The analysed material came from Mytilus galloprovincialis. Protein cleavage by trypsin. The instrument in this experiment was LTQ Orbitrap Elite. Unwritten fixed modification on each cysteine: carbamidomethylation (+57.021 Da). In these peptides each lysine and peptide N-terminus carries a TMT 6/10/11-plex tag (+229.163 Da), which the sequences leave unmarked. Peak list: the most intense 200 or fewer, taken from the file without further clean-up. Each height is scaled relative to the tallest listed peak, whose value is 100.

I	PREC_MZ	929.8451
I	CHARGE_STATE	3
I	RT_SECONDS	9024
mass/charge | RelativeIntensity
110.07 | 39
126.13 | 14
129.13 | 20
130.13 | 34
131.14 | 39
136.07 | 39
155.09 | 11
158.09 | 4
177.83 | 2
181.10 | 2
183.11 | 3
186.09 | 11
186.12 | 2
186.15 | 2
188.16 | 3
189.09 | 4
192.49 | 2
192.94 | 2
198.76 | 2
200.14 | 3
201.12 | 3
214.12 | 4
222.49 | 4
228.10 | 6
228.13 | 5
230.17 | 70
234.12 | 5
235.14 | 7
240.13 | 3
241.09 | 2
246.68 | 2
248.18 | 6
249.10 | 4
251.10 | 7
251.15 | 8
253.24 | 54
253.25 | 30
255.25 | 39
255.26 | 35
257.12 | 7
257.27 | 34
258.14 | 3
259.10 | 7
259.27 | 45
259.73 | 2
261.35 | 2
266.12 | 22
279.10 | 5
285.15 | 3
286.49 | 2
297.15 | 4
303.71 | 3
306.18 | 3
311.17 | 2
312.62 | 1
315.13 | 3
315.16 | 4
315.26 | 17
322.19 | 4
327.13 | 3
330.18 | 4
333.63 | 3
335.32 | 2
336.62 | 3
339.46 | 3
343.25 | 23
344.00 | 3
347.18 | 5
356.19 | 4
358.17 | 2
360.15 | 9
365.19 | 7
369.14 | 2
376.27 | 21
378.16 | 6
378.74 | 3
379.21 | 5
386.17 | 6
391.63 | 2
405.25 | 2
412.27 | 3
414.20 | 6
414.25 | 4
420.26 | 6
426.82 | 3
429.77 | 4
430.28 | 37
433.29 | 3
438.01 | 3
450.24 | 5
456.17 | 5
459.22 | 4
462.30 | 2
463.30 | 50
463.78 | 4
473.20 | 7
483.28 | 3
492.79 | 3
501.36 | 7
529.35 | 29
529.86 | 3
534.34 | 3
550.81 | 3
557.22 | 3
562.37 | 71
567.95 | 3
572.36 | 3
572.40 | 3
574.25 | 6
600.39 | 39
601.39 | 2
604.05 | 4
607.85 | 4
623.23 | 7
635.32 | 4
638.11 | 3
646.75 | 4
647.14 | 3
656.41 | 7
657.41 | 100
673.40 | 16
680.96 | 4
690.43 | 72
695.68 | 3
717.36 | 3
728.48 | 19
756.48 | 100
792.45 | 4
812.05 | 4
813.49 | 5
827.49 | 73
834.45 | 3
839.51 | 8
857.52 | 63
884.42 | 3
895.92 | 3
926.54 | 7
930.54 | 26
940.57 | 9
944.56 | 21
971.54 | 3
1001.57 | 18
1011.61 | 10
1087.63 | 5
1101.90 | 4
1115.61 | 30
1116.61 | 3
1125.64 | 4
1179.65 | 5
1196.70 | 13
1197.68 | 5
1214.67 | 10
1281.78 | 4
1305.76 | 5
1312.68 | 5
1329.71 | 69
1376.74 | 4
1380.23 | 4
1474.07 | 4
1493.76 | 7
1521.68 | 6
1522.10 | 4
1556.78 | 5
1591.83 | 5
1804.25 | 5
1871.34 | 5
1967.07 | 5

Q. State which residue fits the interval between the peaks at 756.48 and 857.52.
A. A residue mass of 101.05, that of threonine (T), matches the observed gap of 101.04.

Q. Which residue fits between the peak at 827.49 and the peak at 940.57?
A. The spacing of 113.08 matches leucine or isoleucine (L/I), whose residue mass is 113.08.

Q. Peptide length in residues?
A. It contains 23 residues.

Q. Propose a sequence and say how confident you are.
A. ISVAGVTSGNVDYVANAIHQVSK - very strong

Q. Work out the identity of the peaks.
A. y1 +K = 376.27; y2 +S = 463.30; y3 +V = 562.37; y4 +Q = 690.43; y5 +H = 827.49; y5++ = 414.25; y6 +I = 940.57; y7 +A = 1011.61; y8 +N = 1125.64; y9 +A = 1196.70; b1 +I = 343.25; b2 +S = 430.28; b3 +V = 529.35; b4 +A = 600.39; b5 +G = 657.41; b6 +V = 756.48; b7 +T = 857.52; b8 +S = 944.56; b9 +G = 1001.57; b10 +N = 1115.61; b11 +V = 1214.67; b12 +D = 1329.71; b14 +YV = 1591.83; y4-NH3 = 673.40; b2-H2O = 412.27; b7-H2O = 839.51; b8-H2O = 926.54; b12-NH3 = 1312.68; a1 = 315.26; a3 = 501.36; a6 = 728.48; a10 = 1087.63; internal AN-CO = 158.09; internal VT-H2O = 183.11; internal AN = 186.09; internal NV-CO = 186.12; internal TS = 189.09; internal QV-CO = 200.14; internal VT = 201.12; internal NV = 214.12; internal QV = 228.13; internal SVA-H2O = 240.13; internal SGN-H2O = 241.09; internal DY-CO = 251.10; internal IH = 251.15; internal ANA = 257.12; internal SVA = 258.14; internal SGN = 259.10; internal HQ = 266.12; internal DY = 279.10; internal VAN = 285.15; internal QVS-H2O = 297.15; internal QVS = 315.16; internal AIH = 322.19; internal VANA = 356.19; internal SGNV = 358.17; internal TSGN = 360.15; internal HQV = 365.19; internal VDY = 378.16; internal IHQ = 379.21; internal GNVD = 386.17; internal AIHQ = 450.24; imm H = 110.07; imm Y = 136.07; intact tag = 230.17; tag reporter = 126.13; tag reporter = 129.13; tag reporter = 130.13; tag reporter = 131.14; b4 isotope = 601.39; b10 isotope = 1116.61

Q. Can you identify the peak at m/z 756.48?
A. You are looking at b6 at m/z 756.48, which corresponds to the first 6 residues (ISVAGV), charge 1+.

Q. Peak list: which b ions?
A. b1, b2, b3, b4, b5, b6, b7, b8, b9, b10, b11, b12 and b14.

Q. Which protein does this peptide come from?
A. Aspartate aminotransferase (MGAL_10B071831, A0A8B6G9A0), residues 406 to 428.